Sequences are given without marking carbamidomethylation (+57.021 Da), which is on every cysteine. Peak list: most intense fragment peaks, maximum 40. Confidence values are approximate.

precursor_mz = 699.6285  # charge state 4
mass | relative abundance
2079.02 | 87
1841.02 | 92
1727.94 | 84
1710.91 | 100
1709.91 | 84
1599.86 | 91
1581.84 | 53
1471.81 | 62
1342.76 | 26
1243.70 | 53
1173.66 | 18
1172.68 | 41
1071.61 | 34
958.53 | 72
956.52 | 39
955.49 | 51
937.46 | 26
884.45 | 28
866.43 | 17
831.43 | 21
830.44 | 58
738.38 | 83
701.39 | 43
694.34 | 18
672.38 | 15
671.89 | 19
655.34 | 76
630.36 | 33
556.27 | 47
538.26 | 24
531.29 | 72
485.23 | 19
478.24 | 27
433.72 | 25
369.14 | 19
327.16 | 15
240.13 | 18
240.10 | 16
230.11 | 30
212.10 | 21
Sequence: APAASSAVTQALQQEVATLKEAVGGLER (confidence 0.95)
Mods: none
Chemical formula: C119H203N35O42
Bonds covered: 18 of 27
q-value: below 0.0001
Protein: EB1 C-terminal domain-containing protein (SMACR_06655, A0A8S8ZU95)
Residues: 113-140
What each peak is: 531.29: y5, 630.36: y6, 701.39: y7, 830.44: y8, 958.53: y9, 1071.61: y10, 1172.68: y11, 1243.70: y12, 1342.76: y13, 671.89: y13++, 1471.81: y14, 1599.86: y15, 1727.94: y16, 1841.02: y17, 956.52: y18++, 240.13: b3, 485.23: b6, 556.27: b7, 655.34: b8, 884.45: b10, 955.49: b11, 1581.84: y15-H2O, 1709.91: y16-H2O, 1710.91: y16-NH3, 538.26: b7-H2O, 738.38: b9-H2O, 866.43: b10-H2O, 937.46: b11-H2O, 212.10: internal-TQ-H2O, 230.11: internal-TQ, 327.16: internal-PAAS

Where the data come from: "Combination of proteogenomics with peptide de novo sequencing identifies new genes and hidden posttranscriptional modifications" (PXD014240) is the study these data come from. This sample is of Sordaria macrospora origin. Digestion enzyme: trypsin.